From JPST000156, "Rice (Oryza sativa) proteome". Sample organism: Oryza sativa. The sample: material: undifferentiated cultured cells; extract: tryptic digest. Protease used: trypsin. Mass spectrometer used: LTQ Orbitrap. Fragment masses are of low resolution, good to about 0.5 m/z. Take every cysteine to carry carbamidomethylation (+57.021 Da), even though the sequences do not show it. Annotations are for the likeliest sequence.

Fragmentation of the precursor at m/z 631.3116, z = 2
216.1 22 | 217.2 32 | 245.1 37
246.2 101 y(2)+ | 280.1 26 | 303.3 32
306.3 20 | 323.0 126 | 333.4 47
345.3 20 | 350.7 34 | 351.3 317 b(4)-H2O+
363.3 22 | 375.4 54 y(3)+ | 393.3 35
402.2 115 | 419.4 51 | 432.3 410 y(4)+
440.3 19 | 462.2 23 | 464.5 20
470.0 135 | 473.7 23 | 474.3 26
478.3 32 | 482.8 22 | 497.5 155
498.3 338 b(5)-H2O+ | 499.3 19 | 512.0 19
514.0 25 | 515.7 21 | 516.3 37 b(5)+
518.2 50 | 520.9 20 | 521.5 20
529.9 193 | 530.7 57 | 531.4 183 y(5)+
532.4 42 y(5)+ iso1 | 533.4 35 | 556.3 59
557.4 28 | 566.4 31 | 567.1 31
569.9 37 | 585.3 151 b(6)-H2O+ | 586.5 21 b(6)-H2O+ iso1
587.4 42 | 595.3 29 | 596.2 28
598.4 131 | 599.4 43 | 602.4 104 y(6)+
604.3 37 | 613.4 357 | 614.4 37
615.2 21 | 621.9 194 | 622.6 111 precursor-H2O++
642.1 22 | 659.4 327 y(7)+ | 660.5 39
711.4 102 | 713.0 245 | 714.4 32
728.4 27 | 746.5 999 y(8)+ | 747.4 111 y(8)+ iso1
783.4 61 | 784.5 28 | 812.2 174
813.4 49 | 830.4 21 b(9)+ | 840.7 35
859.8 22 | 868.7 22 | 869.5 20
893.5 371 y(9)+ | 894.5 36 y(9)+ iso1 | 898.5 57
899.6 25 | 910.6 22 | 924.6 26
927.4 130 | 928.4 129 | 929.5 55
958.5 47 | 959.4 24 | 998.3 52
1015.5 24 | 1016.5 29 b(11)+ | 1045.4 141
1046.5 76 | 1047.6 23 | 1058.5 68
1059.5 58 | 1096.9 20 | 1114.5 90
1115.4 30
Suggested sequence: EPAAFSGAVGEAR
Reliability: 0.99
Lower-ranked matches: n/a
Modifications: none
Elemental formula: C54H84N16O19
Error: -1.0 ppm
Explained intensity: 45%
Bond coverage: 8 of 12
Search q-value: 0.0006
Neutral mass: 1260.609 Da